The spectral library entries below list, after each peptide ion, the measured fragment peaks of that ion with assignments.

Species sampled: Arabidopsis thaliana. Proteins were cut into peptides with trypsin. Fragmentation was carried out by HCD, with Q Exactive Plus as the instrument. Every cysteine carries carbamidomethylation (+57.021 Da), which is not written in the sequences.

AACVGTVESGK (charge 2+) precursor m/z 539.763
m/z 101.071 (10)
m/z 110.072 (36)
m/z 112.087 (9)
m/z 115.087 (15) (a2)
m/z 120.081 (7)
m/z 129.066 (6)
m/z 129.102 (34) (y1-H2O)
m/z 130.086 (7) (y1-NH3)
m/z 133.043 (46) (Imm-C(cam))
m/z 136.076 (12)
m/z 141.102 (8)
m/z 143.081 (14) (b2)
m/z 147.112 (10) (y1)
m/z 155.081 (6)
m/z 158.091 (12)
m/z 159.076 (6)
m/z 167.055 (7)
m/z 169.097 (9)
m/z 173.128 (13)
m/z 175.087 (13)
m/z 175.119 (100)
m/z 199.180 (12)
m/z 201.124 (8)
m/z 203.066 (10)
m/z 204.134 (6) (y2)
m/z 205.082 (6)
m/z 212.102 (15)
m/z 213.087 (9)
m/z 232.111 (29)
m/z 240.133 (8)
m/z 249.097 (8)
m/z 256.128 (6)
m/z 266.124 (10)
m/z 272.172 (7)
m/z 291.165 (21) (y3)
m/z 293.127 (17)
m/z 299.061 (7)
m/z 300.061 (7)
m/z 301.059 (21)
m/z 303.058 (10)
m/z 303.111 (14) (b3)
m/z 320.138 (8)
m/z 321.155 (13)
m/z 337.151 (8)
m/z 338.149 (67)
m/z 338.183 (6)
m/z 360.137 (18)
m/z 366.144 (12)
m/z 402.199 (8) (y4-H2O)
m/z 420.209 (7) (y4)
m/z 426.713 (14)
m/z 492.220 (7)
m/z 505.220 (34)
m/z 509.244 (9)
m/z 519.272 (6) (y5)
m/z 522.244 (11)
m/z 523.230 (21)
m/z 592.281 (10)
m/z 612.345 (7)
m/z 620.272 (22)
m/z 659.331 (7) (y7-H2O)
m/z 677.344 (28) (y7)
m/z 692.355 (8)
m/z 776.413 (8) (y8)
Match confidence: 99%

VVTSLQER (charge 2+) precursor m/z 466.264
m/z 101.071 (3) (Imm-Q)
m/z 112.087 (2) (Imm-R-NH3)
m/z 115.087 (1)
m/z 116.071 (2)
m/z 128.107 (1)
m/z 129.102 (9)
m/z 130.086 (2)
m/z 131.118 (1)
m/z 136.075 (8)
m/z 141.066 (1)
m/z 143.081 (2)
m/z 147.112 (5)
m/z 158.092 (8) (y1-NH3)
m/z 161.092 (4) (int. TS-CO)
m/z 171.076 (1) (int. TS-H2O)
m/z 171.149 (92) (a2)
m/z 173.128 (5) (int. VT-CO)
m/z 175.119 (23) (y1)
m/z 183.112 (1) (int. VT-H2O)
m/z 186.087 (2)
m/z 189.087 (4) (int. TS)
m/z 199.144 (23) (b2)
m/z 201.123 (5) (int. VT)
m/z 234.145 (2)
m/z 241.081 (1)
m/z 242.149 (4) (int. LQ)
m/z 256.165 (1)
m/z 258.108 (3) (int. QE)
m/z 269.124 (2)
m/z 284.160 (6) (int. TSL-H2O)
m/z 287.135 (4) (y2-NH3)
m/z 292.166 (1)
m/z 302.171 (2) (int. TSL)
m/z 304.161 (5) (y2)
m/z 310.176 (8)
m/z 319.197 (2)
m/z 329.181 (1) (int. SLQ)
m/z 336.174 (1)
m/z 355.160 (1)
m/z 371.193 (1) (int. LQE)
m/z 380.157 (1)
m/z 397.181 (4)
m/z 398.164 (3)
m/z 407.722 (2) (y7-H2O²⁺)
m/z 415.191 (5) (y3-NH3)
m/z 430.230 (2) (int. TSLQ)
m/z 432.220 (10) (y3)
m/z 511.251 (2)
m/z 528.278 (2) (y4-NH3)
m/z 545.303 (13) (y4)
m/z 614.328 (1) (y5-H2O)
m/z 615.315 (1) (y5-NH3)
m/z 632.334 (25) (y5)
m/z 689.357 (8)
m/z 697.360 (1)
m/z 715.372 (5) (y6-H2O)
m/z 716.365 (4)
m/z 718.339 (1)
m/z 733.382 (100) (y6)
m/z 743.366 (6)
m/z 814.445 (3) (y7-H2O)
m/z 815.433 (1)
m/z 832.451 (10) (y7)
Match confidence: 99%